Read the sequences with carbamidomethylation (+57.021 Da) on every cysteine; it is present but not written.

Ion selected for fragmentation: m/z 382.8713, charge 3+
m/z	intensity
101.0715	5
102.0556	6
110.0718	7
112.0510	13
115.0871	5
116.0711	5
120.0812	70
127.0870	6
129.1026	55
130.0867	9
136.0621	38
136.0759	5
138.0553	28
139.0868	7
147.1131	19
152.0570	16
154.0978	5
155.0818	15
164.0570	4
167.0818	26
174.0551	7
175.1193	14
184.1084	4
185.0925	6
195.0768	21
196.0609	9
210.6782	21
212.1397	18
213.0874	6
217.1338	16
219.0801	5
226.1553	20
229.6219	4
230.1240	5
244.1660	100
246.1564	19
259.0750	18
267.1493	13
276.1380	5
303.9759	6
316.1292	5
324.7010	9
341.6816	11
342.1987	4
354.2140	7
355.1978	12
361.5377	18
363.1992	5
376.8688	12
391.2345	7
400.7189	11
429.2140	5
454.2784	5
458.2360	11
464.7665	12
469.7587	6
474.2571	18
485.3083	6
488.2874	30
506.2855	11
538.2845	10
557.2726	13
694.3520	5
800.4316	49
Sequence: AM[Oxidation]KPW[Dioxidation]IQPK
Estimated confidence: probable, 90%
Mods: oxidation on M2 and dioxidation on W5 | Chemical formula: C52H83N13O14S | Calculated mass: 1145.5903 Da | Precursor mass error: +1.5 ppm | Explained intensity: 42% | Cleavages seen: 6 of 8 | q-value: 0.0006 | Species: Bos taurus
Identified fragments: 101.0715 Q immonium | 129.1026 y1-H2O | 130.0867 y1-NH3 | 147.1131 y1 | 155.0818 b2-CH4SO | 219.0801 b2 | 226.1553 y2-H2O | 244.1660 y2 | 354.2140 y3-H2O | 355.1978 y3-NH3 | 361.5377 prec-CH4SO³⁺ | 376.8688 prec-H2O³⁺ | 400.7189 y6²⁺ | 429.2140 internal PW[Dioxidation]I | 464.7665 y7²⁺ | 485.3083 y4 | 506.2855 y8-CH4SO²⁺ | 538.2845 y8²⁺ | 557.2726 internal PW[Dioxidation]IQ | 800.4316 y6

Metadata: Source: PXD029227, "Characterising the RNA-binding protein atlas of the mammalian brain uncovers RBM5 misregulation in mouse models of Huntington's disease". The sample material stems from Mus musculus. Sample conditions: material: brain hemisphere dissociated cells; genotype: wild type (R6/2 littermate); treatment: UV cross-linked (254 nm); extract: oligo(dT) pull-down of RNA-bound peptides; method: Q Exactive HF, C18 nanoLC, DDA. Digestion of the proteins employed trypsin. Note that fragmentation was by HCD.